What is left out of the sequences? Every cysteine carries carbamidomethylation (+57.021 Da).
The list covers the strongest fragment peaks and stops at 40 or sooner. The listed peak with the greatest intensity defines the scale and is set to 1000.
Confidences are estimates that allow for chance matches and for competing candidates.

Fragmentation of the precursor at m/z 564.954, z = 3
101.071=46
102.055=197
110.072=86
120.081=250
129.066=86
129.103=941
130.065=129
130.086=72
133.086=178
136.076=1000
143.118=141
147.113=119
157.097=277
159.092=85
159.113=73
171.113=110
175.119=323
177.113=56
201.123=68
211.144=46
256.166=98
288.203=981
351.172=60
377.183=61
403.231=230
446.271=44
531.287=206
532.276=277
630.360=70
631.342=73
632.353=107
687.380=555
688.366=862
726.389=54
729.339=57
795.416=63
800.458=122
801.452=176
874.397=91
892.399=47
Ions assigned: imm(E) 102.055 | a2+ 129.103 | imm(Y) 136.076 | LG-CO internal 143.118 | b2+ 157.097 | LG internal 171.113 | y1+ 175.119 | b3+ 256.166 | y2+ 288.203 | y3+ 403.231 | y4+ 532.276 | y5+ 631.342 | y6+ 688.366 | b8+ 729.339 | y7+ 801.452 | b9-H2O+ 874.397 | b9+ 892.399
Sequence: GVVGGTEEYLGVEN[Deamidated]LR (confidence 99%)
Modified residues: deamidation on N14
Molecular formula: C73H117N19O27
Calculated mass: 1691.8366 Da
Explained intensity: 69%
From protein: Acetyl-CoA carboxylase, putative (Tb08.10K10.720, Q57YR7)
Location: 1636-1651
Species: Trypanosoma brucei

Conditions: The sample was taken from Trypanosoma brucei. Conditions of this sample: material: cells; time: bloodstream form. The digestion used trypsin. Instrument: Q Exactive. These are deconvoluted peaks, so an ion of higher charge, the precursor included, can appear at its 1+ m/z.